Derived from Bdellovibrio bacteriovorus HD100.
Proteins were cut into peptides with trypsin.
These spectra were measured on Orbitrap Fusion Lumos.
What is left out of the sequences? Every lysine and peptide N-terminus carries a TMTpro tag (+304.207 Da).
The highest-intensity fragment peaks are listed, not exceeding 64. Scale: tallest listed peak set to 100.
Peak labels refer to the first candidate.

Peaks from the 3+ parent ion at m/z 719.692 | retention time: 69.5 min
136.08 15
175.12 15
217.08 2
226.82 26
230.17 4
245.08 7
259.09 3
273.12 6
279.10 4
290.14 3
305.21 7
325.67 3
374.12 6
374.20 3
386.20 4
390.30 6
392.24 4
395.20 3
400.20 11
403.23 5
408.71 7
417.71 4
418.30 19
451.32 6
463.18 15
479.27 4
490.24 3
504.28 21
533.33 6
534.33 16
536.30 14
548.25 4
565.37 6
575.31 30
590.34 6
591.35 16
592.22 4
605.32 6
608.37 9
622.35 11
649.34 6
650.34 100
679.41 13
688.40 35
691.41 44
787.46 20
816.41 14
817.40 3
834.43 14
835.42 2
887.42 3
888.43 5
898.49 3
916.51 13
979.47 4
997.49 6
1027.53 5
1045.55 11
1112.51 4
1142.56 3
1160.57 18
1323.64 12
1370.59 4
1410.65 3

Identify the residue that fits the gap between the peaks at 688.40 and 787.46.
gap=99.06; residue=valine (V); residue mass=99.07

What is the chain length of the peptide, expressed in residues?
The peptide has 17 residues.

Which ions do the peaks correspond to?
mz,ion
175.12,y1 +R
290.14,y2 +D
403.23,y3 +I
504.28,y4 +T
575.31,y5 +A
688.40,y6 +L
787.46,y7 +V
916.51,y8 +E
1045.55,y9 +E
1160.57,y10 +D
1323.64,y11 +Y
392.24,b1 +S
479.27,b2 +S
536.30,b3 +G
650.34,b4 +N
834.43,b6 +PS
997.49,b7 +Y
1112.51,b8 +D
1370.59,b10 +EE
273.12,y2-NH3
386.20,y3-NH3
898.49,y8-H2O
1027.53,y9-H2O
1142.56,y10-H2O
816.41,b6-H2O
817.40,b6-NH3
979.47,b7-H2O
622.35,a4
217.08,internal DE-CO
245.08,internal DE
259.09,internal EE
279.10,internal YD
374.12,internal DEE
463.18,internal PSYD
592.22,internal PSYDE
136.08,Imm-Y
305.21,whole tag

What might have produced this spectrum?
SSGNPSYDEEVLATIDR
Estimated probability: 99%

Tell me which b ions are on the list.
b1, b2, b3, b4, b6, b7, b8 and b10.

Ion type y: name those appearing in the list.
y1, y2, y3, y4, y5, y6, y7, y8, y9, y10 and y11.